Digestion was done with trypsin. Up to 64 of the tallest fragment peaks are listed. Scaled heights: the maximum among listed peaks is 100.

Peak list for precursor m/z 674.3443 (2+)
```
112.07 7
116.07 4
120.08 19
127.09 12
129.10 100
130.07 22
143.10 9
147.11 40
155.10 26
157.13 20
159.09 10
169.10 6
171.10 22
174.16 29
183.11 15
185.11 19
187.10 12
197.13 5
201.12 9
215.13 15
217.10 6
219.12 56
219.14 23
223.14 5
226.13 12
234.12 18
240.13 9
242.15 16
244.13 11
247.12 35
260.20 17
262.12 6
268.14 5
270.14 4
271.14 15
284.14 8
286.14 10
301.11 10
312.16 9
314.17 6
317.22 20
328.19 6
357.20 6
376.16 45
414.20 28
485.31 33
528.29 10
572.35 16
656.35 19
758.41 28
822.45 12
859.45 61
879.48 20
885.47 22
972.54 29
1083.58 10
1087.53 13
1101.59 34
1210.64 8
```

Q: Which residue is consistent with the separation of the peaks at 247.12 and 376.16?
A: Observed difference: 129.04. Matching residue: glutamate (E). Residue mass: 129.04.

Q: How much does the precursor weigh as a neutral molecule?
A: 1346.674 Da, calculated as (m/z − 1.00728) × 2.

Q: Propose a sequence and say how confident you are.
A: M[+15.9949]VEITGESPGALK - high, 99%

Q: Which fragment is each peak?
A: 260.20: y2, 485.31: y5, 572.35: y6, 758.41: y8, 859.45: y9, 972.54: y10, 1101.59: y11, 247.12: b2, 376.16: b3, 1083.58: y11-H2O, 312.16: b3-CH4SO, 219.12: a2, 242.15: GAL internal

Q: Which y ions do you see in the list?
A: y2, y5, y6, y8, y9, y10 and y11.